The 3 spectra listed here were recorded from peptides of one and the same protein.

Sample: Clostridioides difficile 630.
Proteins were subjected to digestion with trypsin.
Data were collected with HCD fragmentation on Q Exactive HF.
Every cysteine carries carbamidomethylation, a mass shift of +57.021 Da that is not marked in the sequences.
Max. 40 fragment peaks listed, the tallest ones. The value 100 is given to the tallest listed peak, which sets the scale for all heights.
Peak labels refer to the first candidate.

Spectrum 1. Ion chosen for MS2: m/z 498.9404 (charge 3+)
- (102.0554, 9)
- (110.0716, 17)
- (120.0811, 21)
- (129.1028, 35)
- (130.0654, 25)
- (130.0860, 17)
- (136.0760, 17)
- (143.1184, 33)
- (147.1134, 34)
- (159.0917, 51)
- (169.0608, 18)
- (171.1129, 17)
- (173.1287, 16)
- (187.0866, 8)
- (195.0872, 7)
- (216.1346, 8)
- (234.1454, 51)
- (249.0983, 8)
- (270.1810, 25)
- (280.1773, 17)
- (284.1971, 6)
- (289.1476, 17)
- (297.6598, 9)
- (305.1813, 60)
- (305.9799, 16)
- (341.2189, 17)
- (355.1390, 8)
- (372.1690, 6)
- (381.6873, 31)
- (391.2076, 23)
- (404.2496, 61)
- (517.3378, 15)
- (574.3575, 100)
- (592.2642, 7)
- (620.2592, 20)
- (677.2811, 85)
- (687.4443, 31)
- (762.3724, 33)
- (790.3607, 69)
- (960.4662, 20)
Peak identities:
102.0554 a1+
110.0716 immonium H
129.1028 y1-H2O+
130.0860 y1-NH3+
143.1184 internal GI-CO
147.1134 y1+
159.0917 immonium W
169.0608 b2-H2O+
171.1129 internal GI
195.0872 internal HG
216.1346 y2-H2O+
234.1454 y2+
270.1810 internal GIV
284.1971 internal GII
305.1813 y3+
341.2189 internal GIIG
355.1390 b3-H2O+
372.1690 internal GWQ
404.2496 y4+
517.3378 y5+
574.3575 y6+
620.2592 b5-H2O+
677.2811 b6-H2O+
687.4443 y7+
790.3607 b7-H2O+
960.4662 b9-H2O+
Suggested sequence: EGWQHGIIGIVASK
Posterior probability: 0.99

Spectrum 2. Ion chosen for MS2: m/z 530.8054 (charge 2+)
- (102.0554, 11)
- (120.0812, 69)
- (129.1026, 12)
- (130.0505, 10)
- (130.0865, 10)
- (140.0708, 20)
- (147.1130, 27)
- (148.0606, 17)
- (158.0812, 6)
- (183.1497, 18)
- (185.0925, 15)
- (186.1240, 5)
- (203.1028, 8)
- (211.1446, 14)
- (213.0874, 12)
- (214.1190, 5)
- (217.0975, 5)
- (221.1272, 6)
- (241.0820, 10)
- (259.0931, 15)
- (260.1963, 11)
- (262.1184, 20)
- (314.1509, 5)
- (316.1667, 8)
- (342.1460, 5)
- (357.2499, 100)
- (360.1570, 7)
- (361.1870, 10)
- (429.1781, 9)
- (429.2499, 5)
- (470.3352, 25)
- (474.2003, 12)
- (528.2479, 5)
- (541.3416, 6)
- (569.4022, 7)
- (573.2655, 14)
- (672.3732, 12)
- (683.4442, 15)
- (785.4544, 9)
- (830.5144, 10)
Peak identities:
102.0554 a1+
120.0812 immonium F
129.1026 y1-H2O+
130.0865 y1-NH3+
147.1130 y1+
183.1497 internal IP-CO
186.1240 internal NV-CO
203.1028 a2+
211.1446 internal IP
213.0874 b2-H2O+
214.1190 internal NV
260.1963 y2+
262.1184 internal FN
357.2499 y3+
360.1570 b3-H2O+
361.1870 internal FNV
470.3352 y4+
474.2003 b4-H2O+
569.4022 y5+
573.2655 b5-H2O+
683.4442 y6+
830.5144 y7+
Suggested sequence: ETFNVIPLK
Posterior probability: 0.99

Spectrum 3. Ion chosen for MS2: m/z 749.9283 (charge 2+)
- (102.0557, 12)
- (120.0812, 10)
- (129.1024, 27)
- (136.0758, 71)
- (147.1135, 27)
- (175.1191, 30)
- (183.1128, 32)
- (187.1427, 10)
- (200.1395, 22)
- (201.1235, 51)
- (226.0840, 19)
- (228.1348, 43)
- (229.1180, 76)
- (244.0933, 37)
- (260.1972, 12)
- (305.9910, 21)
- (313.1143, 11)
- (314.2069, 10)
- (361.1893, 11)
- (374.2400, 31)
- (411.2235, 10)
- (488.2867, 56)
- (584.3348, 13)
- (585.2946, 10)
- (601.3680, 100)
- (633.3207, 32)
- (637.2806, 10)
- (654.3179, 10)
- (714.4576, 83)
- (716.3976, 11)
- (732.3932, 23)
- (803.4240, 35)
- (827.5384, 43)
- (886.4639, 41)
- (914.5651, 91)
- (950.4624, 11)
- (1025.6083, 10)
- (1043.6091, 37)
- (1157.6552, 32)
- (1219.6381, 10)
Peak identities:
102.0557 immonium E
129.1024 y1-H2O+
147.1135 y1+
200.1395 internal LN-CO
201.1235 a2+
226.0840 internal NE-H2O
228.1348 internal LN
229.1180 b2+
244.0933 internal NE
260.1972 y2+
314.2069 a3+
374.2400 y3+
488.2867 y4+
584.3348 y5-NH3+
585.2946 b5+
601.3680 y5+
654.3179 b6-H2O+
714.4576 y6+
827.5384 y7+
914.5651 y8+
1025.6083 y9-H2O+
1043.6091 y9+
1157.6552 y10+
Suggested sequence: LDLNESLILNNLK
Posterior probability: 0.99

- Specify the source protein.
  Single-stranded-DNA-specific exonuclease RecJ (recJ, Q183I1).

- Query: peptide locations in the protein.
  EGWQHGIIGIVASK (354-367), ETFNVIPLK (749-757), LDLNESLILNNLK (794-806).

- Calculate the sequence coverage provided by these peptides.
  The covered part amounts to 36 of 816 residues (4%).